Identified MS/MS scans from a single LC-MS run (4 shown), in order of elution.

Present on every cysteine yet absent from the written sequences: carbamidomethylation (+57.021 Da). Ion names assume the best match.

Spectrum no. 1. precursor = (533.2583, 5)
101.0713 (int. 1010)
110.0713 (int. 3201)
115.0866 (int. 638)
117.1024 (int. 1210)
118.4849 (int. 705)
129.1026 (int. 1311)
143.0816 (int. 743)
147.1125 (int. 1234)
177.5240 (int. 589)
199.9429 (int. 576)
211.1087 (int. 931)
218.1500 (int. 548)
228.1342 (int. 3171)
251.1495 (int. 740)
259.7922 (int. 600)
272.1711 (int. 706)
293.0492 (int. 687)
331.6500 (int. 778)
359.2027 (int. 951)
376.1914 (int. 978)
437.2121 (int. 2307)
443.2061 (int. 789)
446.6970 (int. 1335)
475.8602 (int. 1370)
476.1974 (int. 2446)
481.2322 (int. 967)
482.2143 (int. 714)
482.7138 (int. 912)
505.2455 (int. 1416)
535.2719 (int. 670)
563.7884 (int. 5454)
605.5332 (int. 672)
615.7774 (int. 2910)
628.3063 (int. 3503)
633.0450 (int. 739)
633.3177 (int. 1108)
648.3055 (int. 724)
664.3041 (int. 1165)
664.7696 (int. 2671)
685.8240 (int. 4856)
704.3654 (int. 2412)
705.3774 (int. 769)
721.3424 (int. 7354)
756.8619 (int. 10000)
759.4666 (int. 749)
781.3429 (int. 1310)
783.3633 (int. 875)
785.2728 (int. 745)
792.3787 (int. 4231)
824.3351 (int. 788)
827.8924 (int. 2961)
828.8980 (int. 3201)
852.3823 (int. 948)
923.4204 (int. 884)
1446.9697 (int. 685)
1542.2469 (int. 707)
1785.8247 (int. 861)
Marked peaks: [(272.1711, "y2 +PR"), (359.2027, "y3 +S"), (563.7884, "y10 2+"), (376.1914, "y10 3+"), (628.3063, "y11 2+ +E"), (685.8240, "y12 2+ +D"), (721.3424, "y13 2+ +A"), (481.2322, "y13 3+"), (756.8619, "y14 2+ +A"), (792.3787, "y15 2+ +A"), (827.8924, "y16 2+ +A"), (228.1342, "b2 +VQ"), (211.1087, "b2-NH3"), (115.0866, "int(AA-CO)"), (143.0816, "int(AA)"), (251.1495, "int(IH)"), (437.2121, "int(ADIH)"), (101.0713, "immonium Q"), (110.0713, "immonium H")]
Shortlist:
* VQADIHDTQAAAADEHRTGSTQSPR - fairly confident, 90%
Modifications: none
Neutral mass: 2661.255 Da
Stretches of unproven order: V1-Q2, A3-Q9, H16-Q22, P24-R25

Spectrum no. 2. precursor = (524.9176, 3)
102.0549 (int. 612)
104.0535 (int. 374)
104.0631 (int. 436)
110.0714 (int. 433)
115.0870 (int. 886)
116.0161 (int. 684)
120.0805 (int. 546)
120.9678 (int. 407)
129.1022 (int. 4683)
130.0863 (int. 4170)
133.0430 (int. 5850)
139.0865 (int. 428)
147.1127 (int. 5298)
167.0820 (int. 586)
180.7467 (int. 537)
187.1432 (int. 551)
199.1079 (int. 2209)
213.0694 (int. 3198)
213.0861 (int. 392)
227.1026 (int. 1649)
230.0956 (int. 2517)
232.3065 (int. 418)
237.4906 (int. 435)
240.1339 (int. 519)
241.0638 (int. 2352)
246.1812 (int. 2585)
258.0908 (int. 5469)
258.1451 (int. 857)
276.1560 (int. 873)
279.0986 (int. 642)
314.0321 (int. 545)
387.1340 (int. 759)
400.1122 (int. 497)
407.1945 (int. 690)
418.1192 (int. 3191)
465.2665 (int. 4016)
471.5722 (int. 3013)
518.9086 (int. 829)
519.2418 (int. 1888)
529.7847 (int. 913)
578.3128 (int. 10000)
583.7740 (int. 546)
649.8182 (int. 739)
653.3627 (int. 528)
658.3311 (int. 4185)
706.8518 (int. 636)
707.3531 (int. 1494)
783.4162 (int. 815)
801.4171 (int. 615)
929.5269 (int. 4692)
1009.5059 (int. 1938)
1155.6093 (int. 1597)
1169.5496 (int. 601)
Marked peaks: [(147.1127, "y1 +K"), (276.1560, "y2 +E"), (407.1945, "y3 +M"), (929.5269, "y8"), (465.2665, "y8 2+"), (529.7847, "y9 2+ +E"), (1155.6093, "y10 +P"), (578.3128, "y10 2+"), (658.3311, "y11 2+ +C"), (706.8518, "y12 2+ +P"), (471.5722, "y12 3+"), (258.0908, "b2 +CP"), (418.1192, "b3 +C"), (583.7740, "b10 2+"), (129.1022, "y1-H2O"), (130.0863, "y1-NH3"), (258.1451, "y2-H2O"), (649.8182, "y11-NH3 2+"), (400.1122, "b3-H2O"), (133.0430, "a1"), (230.0956, "a2"), (518.9086, "precursor-H2O 3+"), (519.2418, "precursor-NH3 3+"), (199.1079, "int(PE-CO)"), (227.1026, "int(PE)"), (387.1340, "int(CPE)"), (102.0549, "immonium E"), (104.0535, "immonium M")]
Shortlist:
* CPCPEPLRGVMEK - confident, 99%
Modifications: only the fixed ones
Neutral mass: 1571.731 Da
Stretches of unproven order: P6-V10

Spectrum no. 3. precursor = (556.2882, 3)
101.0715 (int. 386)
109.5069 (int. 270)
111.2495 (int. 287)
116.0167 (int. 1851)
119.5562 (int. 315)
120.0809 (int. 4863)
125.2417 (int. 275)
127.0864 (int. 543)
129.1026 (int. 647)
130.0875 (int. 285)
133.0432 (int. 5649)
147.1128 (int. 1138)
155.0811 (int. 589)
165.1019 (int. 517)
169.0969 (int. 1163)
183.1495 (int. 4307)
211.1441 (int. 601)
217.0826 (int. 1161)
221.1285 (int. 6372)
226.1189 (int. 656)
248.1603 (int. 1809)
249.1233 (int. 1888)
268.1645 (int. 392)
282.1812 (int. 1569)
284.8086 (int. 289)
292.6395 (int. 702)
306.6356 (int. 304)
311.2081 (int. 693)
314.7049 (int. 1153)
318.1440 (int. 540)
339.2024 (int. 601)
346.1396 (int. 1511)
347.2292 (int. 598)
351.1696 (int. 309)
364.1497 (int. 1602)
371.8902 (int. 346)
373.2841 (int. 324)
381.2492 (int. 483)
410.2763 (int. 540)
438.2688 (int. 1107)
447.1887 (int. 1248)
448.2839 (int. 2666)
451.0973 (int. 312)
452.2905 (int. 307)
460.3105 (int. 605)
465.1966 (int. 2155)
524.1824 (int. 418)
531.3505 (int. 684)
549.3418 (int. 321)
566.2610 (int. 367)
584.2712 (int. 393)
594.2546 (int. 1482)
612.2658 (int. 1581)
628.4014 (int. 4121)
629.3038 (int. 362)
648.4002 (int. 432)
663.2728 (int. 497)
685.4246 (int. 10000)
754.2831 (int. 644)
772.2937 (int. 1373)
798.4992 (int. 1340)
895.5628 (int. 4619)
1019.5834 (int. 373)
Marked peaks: [(147.1128, "y1 +K"), (248.1603, "y2 +T"), (347.2292, "y3 +V"), (460.3105, "y4 +L"), (531.3505, "y5 +A"), (628.4014, "y6 +P"), (314.7049, "y6 2+"), (685.4246, "y7 +G"), (895.5628, "y9 +PL"), (448.2839, "y9 2+"), (249.1233, "b2 +TF"), (364.1497, "b3 +D"), (465.1966, "b4 +T"), (612.2658, "b5 +F"), (772.2937, "b6 +C"), (129.1026, "y1-H2O"), (130.0875, "y1-NH3"), (346.1396, "b3-H2O"), (447.1887, "b4-H2O"), (594.2546, "b5-H2O"), (754.2831, "b6-H2O"), (221.1285, "a2"), (584.2712, "a5"), (127.0864, "int(GP-CO)"), (155.0811, "int(GP)"), (169.0969, "int(PA)"), (183.1495, "int(PL-CO)"), (211.1441, "int(PL)"), (217.0826, "int(DT)"), (226.1189, "int(GPA)"), (268.1645, "int(PLG)"), (282.1812, "int(PAL)"), (339.2024, "int(LGPA)"), (381.2492, "int(PALV)"), (524.1824, "int(DTFC)"), (549.3418, "int(PLGPAL)"), (120.0809, "immonium F"), (133.0432, "immonium C(cam)")]
Shortlist:
* TFDTFCPLGPALVTK - confident, 99%
Modifications: only the fixed ones
Neutral mass: 1665.843 Da
Stretches of unproven order: T1-F2, P7-L8

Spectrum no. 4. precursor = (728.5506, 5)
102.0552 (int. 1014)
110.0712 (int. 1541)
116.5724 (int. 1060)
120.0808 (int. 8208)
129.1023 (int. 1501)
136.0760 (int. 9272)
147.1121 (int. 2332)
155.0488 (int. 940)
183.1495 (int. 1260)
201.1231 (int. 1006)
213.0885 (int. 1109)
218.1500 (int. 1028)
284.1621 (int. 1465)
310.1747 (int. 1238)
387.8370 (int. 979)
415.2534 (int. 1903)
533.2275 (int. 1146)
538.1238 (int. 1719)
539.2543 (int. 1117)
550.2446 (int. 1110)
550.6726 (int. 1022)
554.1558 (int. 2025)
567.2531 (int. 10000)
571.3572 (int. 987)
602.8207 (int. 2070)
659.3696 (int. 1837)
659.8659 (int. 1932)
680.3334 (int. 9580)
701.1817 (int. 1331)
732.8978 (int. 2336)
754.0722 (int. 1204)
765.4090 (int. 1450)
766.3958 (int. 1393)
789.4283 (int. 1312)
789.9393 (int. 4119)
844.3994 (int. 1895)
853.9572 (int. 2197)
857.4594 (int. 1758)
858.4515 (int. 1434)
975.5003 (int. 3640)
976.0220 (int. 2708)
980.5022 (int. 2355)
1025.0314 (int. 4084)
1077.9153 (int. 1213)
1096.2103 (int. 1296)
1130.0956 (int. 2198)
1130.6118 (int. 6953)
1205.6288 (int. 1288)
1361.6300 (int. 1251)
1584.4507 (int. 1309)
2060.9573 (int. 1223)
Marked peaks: [(147.1121, "y1 +K"), (218.1500, "y2 +A"), (857.4594, "y8"), (602.8207, "y11 2+ +TFV"), (659.3696, "y12 2+ +L"), (732.8978, "y13 2+ +F"), (789.4283, "y14 2+ +L"), (853.9572, "y15 2+ +E"), (975.5003, "y17 2+ +DQ"), (1025.0314, "y18 2+ +V"), (1130.0956, "y20 2+ +PL"), (567.2531, "b6"), (680.3334, "b7 +I"), (129.1023, "y1-H2O"), (201.1231, "y2-NH3"), (539.2543, "a6"), (538.1238, "int(CDDM(ox))"), (554.1558, "int(YCDD)"), (102.0552, "immonium E"), (110.0712, "immonium H"), (120.0808, "immonium F"), (136.0760, "immonium Y"), (659.8659, "y12 2+ 13C")]
Shortlist:
* HATGEAIYCDDM(ox)PLVDQELFLTFVTSSRAHAK - fairly confident, 90%
Modifications: oxidation on M12
Neutral mass: 3637.717 Da
Stretches of unproven order: H1-A6, Y8-M12, P13-L14, D16-Q17, T22-V24, T25-H30

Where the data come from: Sample organism: Homo sapiens. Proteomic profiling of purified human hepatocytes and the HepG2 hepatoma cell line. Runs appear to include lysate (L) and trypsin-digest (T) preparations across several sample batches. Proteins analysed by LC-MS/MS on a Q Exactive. Conditions of this sample: method: Q Exactive, LC-MS/MS. enzyme=trypsin. Dissociation method: HCD.